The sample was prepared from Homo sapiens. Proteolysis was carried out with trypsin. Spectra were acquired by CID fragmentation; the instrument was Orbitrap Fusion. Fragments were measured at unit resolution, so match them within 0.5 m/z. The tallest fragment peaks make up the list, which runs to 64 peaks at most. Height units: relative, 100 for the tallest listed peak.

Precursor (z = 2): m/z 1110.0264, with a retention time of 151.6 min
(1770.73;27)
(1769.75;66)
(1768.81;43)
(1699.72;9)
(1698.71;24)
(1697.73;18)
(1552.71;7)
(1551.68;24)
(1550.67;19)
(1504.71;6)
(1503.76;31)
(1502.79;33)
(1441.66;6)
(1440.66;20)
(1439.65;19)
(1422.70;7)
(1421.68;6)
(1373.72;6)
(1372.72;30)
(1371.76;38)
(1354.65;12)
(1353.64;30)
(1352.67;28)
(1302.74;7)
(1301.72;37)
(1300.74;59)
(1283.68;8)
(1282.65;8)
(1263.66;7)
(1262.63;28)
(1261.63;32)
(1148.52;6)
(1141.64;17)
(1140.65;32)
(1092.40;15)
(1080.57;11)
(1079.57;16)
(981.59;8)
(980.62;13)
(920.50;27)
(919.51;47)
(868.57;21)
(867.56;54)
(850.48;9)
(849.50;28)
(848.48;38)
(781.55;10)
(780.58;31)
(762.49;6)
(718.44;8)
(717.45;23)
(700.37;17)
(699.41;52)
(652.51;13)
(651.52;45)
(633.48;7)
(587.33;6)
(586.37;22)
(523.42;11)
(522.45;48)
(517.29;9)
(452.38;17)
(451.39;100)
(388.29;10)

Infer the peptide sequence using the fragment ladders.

Precursor neutral mass is 2218.038 Da (m/z 1110.0264, charge state 2+).

y series, C-terminal end first, starting from the mass of water plus a proton (19.018):
y1 451.39: +432.37 = K(+304.21)
y2 522.45: +71.06 = A
y3 651.52: +129.07 = E
y4 780.58: +129.06 = E
y5 867.56: +86.98 = S
y6 980.62: +113.06 = L/I
y7 1140.65: +160.03 = C(+57.02)
y8 1300.74: +160.09 = C(+57.02)
y9 1371.76: +71.02 = A
y10 1502.79: +131.03 = M
Between the last y ion and the whole peptide (MH+): 716.26 = a gap of unknown composition

b ions, from the N-terminus, starting at a proton (1.007):
b? 388.29: +387.28 = a gap of unknown composition
b? 517.29: +129.00 = E
b? 717.45: +200.16 = a gap (could be A + E, or L/I + S, or T + V, in either order)
b? 848.48: +131.03 = M
b? 919.51: +71.03 = A
b? 1079.57: +160.06 = C(+57.02)
b? 1352.67: +273.10 = a gap (could be C(+57.02) + L/I, or S + W, in either order)
b? 1439.65: +86.98 = S
b? 1697.73: +258.08 = tentatively E + E
b? 1768.81: +71.08 = A
Mass difference, last b ion to MH+ minus H2O: 432.22 = K(+304.21)

These steps get as far as <387.28>E<200.16>MAC[+57.0215]C[+57.0215]LSEEAK[+304.2071], leaving the gaps open. Leu and Ile weigh the same, so both are written L.

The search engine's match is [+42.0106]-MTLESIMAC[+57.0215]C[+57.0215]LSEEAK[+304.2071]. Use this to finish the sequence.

- [+42.0106]-MTL: calculated 387.183, observed 387.28
- SI: calculated 200.116, observed 200.16
Total: 2218.031 Da calculated, 2218.038 Da from the precursor.

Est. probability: 99%
Fragment assignments:
388.29	b3
451.39	y1
452.38	y1 13C
517.29	b4
522.45	y2
523.42	y2 13C
586.37	b5-H2O
633.48	y3-H2O
651.52	y3
652.51	y3 13C
699.41	b6-H2O
700.37	b6-H2O 13C
717.45	b6
718.44	b6 13C
762.49	y4-H2O
780.58	y4
781.55	y4 13C
848.48	b7
867.56	y5
868.57	y5 13C
919.51	b8
920.50	b8 13C
980.62	y6
981.59	y6 13C
1079.57	b9
1080.57	b9 13C
1140.65	y7
1141.64	y7 13C
1282.65	y8-H2O
1283.68	y8-NH3
1300.74	y8
1301.72	y8 13C
1352.67	b11
1371.76	y9
1372.72	y9 13C
1421.68	b12-H2O
1422.70	b12-NH3
1439.65	b12
1440.66	b12 13C
1502.79	y10
1503.76	y10 13C
1550.67	b13-H2O
1697.73	b14
1768.81	b15